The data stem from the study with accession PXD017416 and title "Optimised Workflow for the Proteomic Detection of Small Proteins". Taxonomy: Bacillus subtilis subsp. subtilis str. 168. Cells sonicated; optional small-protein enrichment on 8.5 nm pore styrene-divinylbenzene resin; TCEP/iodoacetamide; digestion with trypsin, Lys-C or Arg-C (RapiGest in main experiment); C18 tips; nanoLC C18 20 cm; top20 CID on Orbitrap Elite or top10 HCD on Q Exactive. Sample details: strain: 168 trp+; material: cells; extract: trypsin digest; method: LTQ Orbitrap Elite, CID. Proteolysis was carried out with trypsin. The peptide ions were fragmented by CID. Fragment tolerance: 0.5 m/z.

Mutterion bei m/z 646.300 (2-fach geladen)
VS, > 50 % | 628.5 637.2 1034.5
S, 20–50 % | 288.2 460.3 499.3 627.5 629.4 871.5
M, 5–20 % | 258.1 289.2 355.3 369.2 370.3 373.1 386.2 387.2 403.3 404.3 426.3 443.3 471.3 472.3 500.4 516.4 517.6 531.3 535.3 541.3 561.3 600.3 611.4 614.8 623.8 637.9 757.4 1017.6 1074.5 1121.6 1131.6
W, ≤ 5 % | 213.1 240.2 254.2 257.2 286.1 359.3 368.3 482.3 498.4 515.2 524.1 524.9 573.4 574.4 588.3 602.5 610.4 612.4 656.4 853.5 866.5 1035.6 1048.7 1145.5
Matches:
  [Carbamidomethyl]-LSYNTDDAHAK - 75%
Peak identities:
y3+	355.3
y4+	426.3
y5+	541.3
y6+	656.4
y7+	757.4
y8+	871.5
y9+	1034.5
y10+	1121.6
y10++	561.3
b2+	258.1
b4+	535.3
b7+	866.5
b9+	1074.5
b10+	1145.5
y8-H2O+	853.5
b2-H2O+	240.2
b3-H2O+	403.3
p-H2O++	637.2
y9+ 13C	1035.6